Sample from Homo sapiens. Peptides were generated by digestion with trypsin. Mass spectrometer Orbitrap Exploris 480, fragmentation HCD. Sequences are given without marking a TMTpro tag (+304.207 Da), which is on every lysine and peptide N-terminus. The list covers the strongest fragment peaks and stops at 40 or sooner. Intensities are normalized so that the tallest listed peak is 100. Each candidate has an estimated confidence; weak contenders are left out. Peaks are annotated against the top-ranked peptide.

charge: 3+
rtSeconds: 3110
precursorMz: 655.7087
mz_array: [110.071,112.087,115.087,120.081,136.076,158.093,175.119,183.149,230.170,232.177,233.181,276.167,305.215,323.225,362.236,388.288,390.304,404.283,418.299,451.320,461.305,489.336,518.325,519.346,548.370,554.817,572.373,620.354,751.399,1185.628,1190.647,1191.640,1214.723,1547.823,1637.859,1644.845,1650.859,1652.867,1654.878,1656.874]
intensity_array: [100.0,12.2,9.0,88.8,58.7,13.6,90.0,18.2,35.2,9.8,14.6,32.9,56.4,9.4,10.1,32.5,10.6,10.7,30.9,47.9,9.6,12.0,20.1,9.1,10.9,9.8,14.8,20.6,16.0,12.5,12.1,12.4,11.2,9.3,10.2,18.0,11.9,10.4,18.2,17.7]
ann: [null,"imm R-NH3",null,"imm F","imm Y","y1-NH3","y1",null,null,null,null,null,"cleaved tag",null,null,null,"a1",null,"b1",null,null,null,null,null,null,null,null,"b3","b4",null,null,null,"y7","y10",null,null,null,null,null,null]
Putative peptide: LSDMPLKSFYR (0.90)
Molecular formula: C78[13C]14H147N17[15N]4O23S
Theoretical neutral mass: 1964.1050 Da
Share of listed intensity explained: 44%
Bonds covered: 4 of 10
Species: Homo sapiens
Neutral mass: 1964.104 Da